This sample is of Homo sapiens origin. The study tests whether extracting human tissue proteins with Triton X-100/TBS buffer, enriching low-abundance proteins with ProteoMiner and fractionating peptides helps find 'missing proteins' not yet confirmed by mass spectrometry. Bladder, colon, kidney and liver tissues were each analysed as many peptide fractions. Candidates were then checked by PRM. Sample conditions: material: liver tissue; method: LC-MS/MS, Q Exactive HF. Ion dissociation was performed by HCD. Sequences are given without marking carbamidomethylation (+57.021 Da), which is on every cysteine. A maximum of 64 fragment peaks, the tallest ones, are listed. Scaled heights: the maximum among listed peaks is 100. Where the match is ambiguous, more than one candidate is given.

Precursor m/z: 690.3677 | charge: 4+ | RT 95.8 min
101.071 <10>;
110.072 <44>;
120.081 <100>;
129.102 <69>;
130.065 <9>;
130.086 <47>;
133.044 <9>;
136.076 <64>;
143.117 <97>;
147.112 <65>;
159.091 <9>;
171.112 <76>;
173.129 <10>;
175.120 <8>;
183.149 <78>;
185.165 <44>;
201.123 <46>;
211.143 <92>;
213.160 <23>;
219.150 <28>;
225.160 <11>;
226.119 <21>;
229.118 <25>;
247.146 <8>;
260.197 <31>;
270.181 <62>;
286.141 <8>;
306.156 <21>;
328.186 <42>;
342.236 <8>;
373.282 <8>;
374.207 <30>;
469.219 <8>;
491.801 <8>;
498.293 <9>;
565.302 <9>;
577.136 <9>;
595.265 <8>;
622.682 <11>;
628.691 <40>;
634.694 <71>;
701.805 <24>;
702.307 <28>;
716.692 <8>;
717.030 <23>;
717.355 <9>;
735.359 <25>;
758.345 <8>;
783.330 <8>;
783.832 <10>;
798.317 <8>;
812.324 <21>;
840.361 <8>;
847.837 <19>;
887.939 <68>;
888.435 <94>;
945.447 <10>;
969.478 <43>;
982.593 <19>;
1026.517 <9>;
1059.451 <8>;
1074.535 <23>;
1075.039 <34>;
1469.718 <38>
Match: GIVLDLPLYPAHPQDFHEVEDLIK (confidence 90%)
Elemental formula: C129H196N30O37; Calculated mass: 2757.4378 Da; Intensity explained: 76%; Cleavages seen: 11 of 23; Source protein: Phenazine biosynthesis-like domain-containing protein (PBLD, P30039); Residues: 118-141; Organism: Homo sapiens
Explained peaks: 101.07 imm(Q), 110.07 imm(H), 120.08 imm(F), 129.10 y1-H2O, 130.09 y1-NH3, 136.08 imm(Y), 143.12 a2, 147.11 y1, 171.11 b2, 183.15 int LP-CO, 185.17 int IV-CO, 201.12 int LD-CO, 211.14 int LP, 213.16 int IV, 226.12 int PQ, 229.12 int LD, 260.20 y2, 270.18 b3, 306.16 int PAH, 328.19 int VLD, 373.28 y3, 374.21 int PLY, 469.22 int YPAH, 498.29 b5, 565.30 y9++, 716.69 y18+++, 735.36 y12++, 887.94 y15++, 888.44 y15++ 13C, 969.48 y16++, 1074.54 y18++, 1075.04 y18++ 13C, 1469.72 y12